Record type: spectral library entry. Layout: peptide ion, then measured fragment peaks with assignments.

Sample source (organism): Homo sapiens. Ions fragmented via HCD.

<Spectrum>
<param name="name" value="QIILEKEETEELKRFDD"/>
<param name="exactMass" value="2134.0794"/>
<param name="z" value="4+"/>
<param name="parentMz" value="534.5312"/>
<mass>102.06 110.07 120.08 129.07 129.10 136.08 137.12 167.06 196.14 197.13 199.18 201.12 214.15 215.14 224.14 227.18 231.10 239.09 240.13 299.06 337.22 397.21 415.04 450.31 530.27 550.59 552.24 576.78 579.35 594.29 632.31 641.30 680.34 696.82 705.82 769.87 793.42 834.39 890.94 922.46</mass>
<abundance>0.37 0.15 0.37 0.18 1.00 0.33 0.20 0.16 0.39 0.47 0.29 0.17 0.26 0.23 0.30 0.13 0.13 0.23 0.27 0.56 0.27 0.19 0.12 0.12 0.14 0.14 0.23 0.18 0.14 0.16 0.14 0.14 0.32 0.15 0.25 0.34 0.20 0.19 0.12 0.17</abundance>
<label>"imm. E" "" "imm. F" "" "" "" "" "" "" "" "internal-II-CO" "" "a2" "" "b2-H2O" "internal-II" "internal-ET" "" "" "" "b3-H2O" "y6++" "" "b4-H2O" "p-NH3++++" "" "y4" "y9++" "b5-H2O" "y14+++" "" "y10++" "y5" "y11-H2O++" "y11++" "y12++" "y6" "y13++" "y14++" "y7"</label>
</Spectrum>
Confidence: very high

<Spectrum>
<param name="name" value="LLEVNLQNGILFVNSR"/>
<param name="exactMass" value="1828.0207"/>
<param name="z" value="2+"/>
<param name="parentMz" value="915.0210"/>
<mass>175.12 186.12 199.18 227.18 262.15 356.22 376.19 455.29 475.26 552.31 569.33 622.33 665.39 682.41 735.42 739.38 739.89 787.40 810.48 848.50 898.01 901.44 905.53 906.52 907.01 980.00 982.55 1019.57 1024.54 1077.59 1094.61 1095.63 1102.58 1147.63 1153.58 1260.72 1374.74 1454.88 1474.83 1477.76</mass>
<abundance>0.09 0.19 0.23 0.41 0.26 0.50 0.90 0.32 0.69 0.23 0.24 0.81 0.32 0.38 1.00 0.22 0.22 0.20 0.20 0.09 0.09 0.24 0.44 0.55 0.51 0.36 0.18 0.72 0.21 0.11 0.20 0.17 0.20 0.94 0.10 0.42 0.67 0.09 0.20 0.23</abundance>
<label>"y1" "" "a2" "b2" "y2" "b3" "y3" "b4" "y4" "b5-NH3" "b5" "y5" "b6-NH3" "b6" "y6" "" "" "" "b7" "y7" "" "" "y8" "p-NH3++" "" "" "" "y9" "" "b10-NH3" "b10" "" "" "y10" "" "y11" "y12" "" "" ""</label>
</Spectrum>
Confidence: very high

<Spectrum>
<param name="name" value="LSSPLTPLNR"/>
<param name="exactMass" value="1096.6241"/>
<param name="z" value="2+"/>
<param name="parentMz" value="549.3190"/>
<mass>120.08 157.10 159.09 173.13 175.12 183.11 183.15 185.09 201.12 211.14 219.15 250.15 265.00 270.14 280.17 291.67 300.68 312.19 367.20 381.21 395.73 396.74 405.74 440.26 440.76 443.24 449.26 499.30 502.26 511.71 540.81 541.32 600.35 709.76 713.43 810.48 815.47 897.52 984.55 985.55</mass>
<abundance>0.14 0.08 0.05 0.05 0.04 0.19 0.24 0.04 0.04 0.13 0.03 0.06 0.03 0.23 0.32 0.04 0.04 0.06 0.04 0.04 0.04 0.19 0.50 0.21 0.06 0.03 0.07 1.00 0.05 0.04 0.04 0.03 0.89 0.06 0.38 0.76 0.07 0.27 0.07 0.07</abundance>
<label>"" "internal-SP-CO" "" "a2" "y1" "b2-H2O" "internal-PL-CO" "internal-SP" "b2" "internal-PL" "" "" "" "b3-H2O" "" "y5-H2O++" "y5++" "internal-PLT" "b4-H2O" "" "" "y7-H2O++" "y7++" "y8-H2O++" "" "" "y8++" "y4" "" "" "p-NH3++" "" "y5" "" "y6" "y7" "" "y8" "y9" "y9 M+1"</label>
</Spectrum>
Confidence: very high